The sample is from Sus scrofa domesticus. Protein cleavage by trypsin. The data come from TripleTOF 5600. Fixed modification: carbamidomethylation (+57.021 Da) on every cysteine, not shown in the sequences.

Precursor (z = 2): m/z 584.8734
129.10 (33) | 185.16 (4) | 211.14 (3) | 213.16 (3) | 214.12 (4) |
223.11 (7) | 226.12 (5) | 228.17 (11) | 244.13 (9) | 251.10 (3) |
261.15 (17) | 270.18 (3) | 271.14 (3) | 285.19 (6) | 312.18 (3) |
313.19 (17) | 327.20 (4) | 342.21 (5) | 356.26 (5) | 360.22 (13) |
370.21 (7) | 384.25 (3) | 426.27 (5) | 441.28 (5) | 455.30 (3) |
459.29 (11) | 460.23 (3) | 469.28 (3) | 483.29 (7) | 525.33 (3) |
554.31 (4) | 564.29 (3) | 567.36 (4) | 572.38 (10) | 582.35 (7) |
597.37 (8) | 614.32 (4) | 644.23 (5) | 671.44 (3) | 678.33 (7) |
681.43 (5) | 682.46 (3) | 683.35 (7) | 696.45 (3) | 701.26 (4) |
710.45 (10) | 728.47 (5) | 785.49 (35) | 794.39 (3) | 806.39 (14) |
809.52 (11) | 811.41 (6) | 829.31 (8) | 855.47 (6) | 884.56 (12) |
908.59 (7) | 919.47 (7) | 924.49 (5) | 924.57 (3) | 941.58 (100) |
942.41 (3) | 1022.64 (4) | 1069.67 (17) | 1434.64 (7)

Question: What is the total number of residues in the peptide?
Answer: Peptide length = 12 residues.

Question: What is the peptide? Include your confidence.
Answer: VKGVGGVIVVNK
P(correct): 99%
Close rivals: -

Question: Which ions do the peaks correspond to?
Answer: 261.15 (y2 +NK); 360.22 (y3 +V); 459.29 (y4 +V); 572.38 (y5 +I); 671.44 (y6 +V); 728.47 (y7 +G); 785.49 (y8 +G); 884.56 (y9 +V); 941.58 (y10 +G); 1069.67 (y11 +K); 228.17 (b2 +VK); 285.19 (b3 +G); 441.28 (b5 +VG); 597.37 (b7 +GV); 710.45 (b8 +I); 809.52 (b9 +V); 908.59 (b10 +V); 1022.64 (b11 +N); 129.10 (y1-H2O); 244.13 (y2-NH3); 342.21 (y3-H2O); 924.57 (y10-NH3); 682.46 (a8); 185.16 (VI-CO internal); 213.16 (VI internal); 270.18 (GVI internal); 313.19 (VVN internal); 327.20 (GGVI internal); 426.27 (IVVN internal)

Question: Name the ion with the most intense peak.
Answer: m/z 941.58 is assigned as y10, that is, the last 10 residues (GVGGVIVVNK), charge 1+.

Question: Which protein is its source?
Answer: Isoaspartyl peptidase/L-asparaginase (ASRGL1, A0A4X1VGM4), residues 272 to 283 (other genes whose proteins hold it: 3).

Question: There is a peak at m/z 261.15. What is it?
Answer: The ion y2 accounts for m/z 261.15: the last 2 residues (NK), charge 1+.